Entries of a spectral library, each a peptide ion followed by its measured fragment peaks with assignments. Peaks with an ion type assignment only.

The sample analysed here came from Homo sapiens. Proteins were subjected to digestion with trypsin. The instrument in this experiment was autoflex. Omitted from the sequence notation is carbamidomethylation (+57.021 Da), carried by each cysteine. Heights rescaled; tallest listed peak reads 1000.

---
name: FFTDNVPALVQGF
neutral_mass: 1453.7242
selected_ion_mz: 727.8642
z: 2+
ms2:
  333.156: 322  # y3-H2O
  351.163: 296  # y3
  430.189: 112  # int. TDNV
  450.236: 167  # y4
  509.306: 318  # int. PALVQ
  511.212: 83  # b4
  563.318: 157  # y5
  607.245: 94  # b5-H2O
  625.256: 303  # b5
  634.350: 74  # y6
  696.334: 82  # a6
  707.300: 295  # b6-NH3
  714.368: 128  # y7-NH3
  724.329: 1000  # b6
  731.406: 574  # y7
  875.401: 174  # b8-NH3
  892.418: 547  # b8
  1005.497: 562  # b9
  1087.561: 87  # b10-NH3
  1104.564: 88  # b10
  1105.561: 115  # b10 13C
Match confidence: secure

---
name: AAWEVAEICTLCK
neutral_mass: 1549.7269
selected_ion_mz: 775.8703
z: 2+
ms2:
  329.162: 106  # b3
  387.163: 65  # int. AWE
  415.198: 76  # int. WEV
  420.223: 78  # y3
  430.206: 211  # a4
  458.199: 234  # b4
  521.276: 98  # y4
  529.271: 162  # a5
  557.266: 297  # b5
  600.312: 89  # a6
  628.308: 66  # b6
  681.296: 285  # y5
  696.311: 78  # y11-NH3 2+
  696.816: 121  # y11-NH3 2+ 13C
  794.385: 415  # y6
  870.426: 84  # b8
  906.399: 152  # y7-NH3
  923.434: 479  # y7
  994.470: 1000  # y8
  1093.543: 350  # y9
  1094.542: 413  # y9 13C
  1222.568: 130  # y10
Match confidence: secure

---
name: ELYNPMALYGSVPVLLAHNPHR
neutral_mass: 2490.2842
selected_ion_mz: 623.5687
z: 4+
ms2:
  409.230: 841  # y3
  523.269: 404  # y4
  577.329: 629  # y10 2+
  599.287: 249  # b5-H2O
  617.289: 489  # b5
  670.380: 240  # y12 2+
  689.892: 319  # y13-H2O 2+
  698.894: 1000  # y13 2+
  731.309: 463  # b6-NH3
  731.370: 247  # y6
  780.419: 677  # y14 2+
  819.370: 419  # b7
  836.963: 295  # y15 2+
  863.482: 247  # y16-H2O 2+
  872.481: 338  # y16 2+
  957.534: 563  # y8
  1153.651: 546  # y10
Match confidence: secure